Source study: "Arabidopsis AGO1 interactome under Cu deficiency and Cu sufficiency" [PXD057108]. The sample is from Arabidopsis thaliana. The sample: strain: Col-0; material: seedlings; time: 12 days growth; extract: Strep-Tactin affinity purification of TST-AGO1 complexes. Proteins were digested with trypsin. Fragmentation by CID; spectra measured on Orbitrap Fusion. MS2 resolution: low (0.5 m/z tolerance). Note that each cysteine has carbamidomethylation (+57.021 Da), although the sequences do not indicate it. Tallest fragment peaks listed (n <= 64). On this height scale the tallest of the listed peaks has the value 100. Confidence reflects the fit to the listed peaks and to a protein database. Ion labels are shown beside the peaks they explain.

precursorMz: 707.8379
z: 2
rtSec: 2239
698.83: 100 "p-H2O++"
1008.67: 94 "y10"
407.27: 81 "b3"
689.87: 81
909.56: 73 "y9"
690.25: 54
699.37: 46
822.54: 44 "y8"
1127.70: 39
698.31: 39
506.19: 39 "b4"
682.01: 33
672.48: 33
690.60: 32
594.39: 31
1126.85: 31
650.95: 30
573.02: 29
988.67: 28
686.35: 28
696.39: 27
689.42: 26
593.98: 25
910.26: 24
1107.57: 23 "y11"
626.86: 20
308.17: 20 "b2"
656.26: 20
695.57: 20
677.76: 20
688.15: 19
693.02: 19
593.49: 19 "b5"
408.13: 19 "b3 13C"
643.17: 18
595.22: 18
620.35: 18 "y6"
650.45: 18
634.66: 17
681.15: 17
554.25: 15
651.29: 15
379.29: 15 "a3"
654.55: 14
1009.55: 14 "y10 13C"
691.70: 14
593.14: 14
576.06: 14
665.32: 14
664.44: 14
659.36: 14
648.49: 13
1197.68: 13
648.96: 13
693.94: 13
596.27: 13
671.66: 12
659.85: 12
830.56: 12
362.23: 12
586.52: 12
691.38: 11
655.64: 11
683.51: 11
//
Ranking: {"CFVVSSDGTTVSR": "90%"}
Modifications: only the fixed ones
Calculated mass: 1413.6558 Da
Matched intensity: 33%
Bond coverage: 5 of 12
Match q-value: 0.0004
Observed mass: 1413.661 Da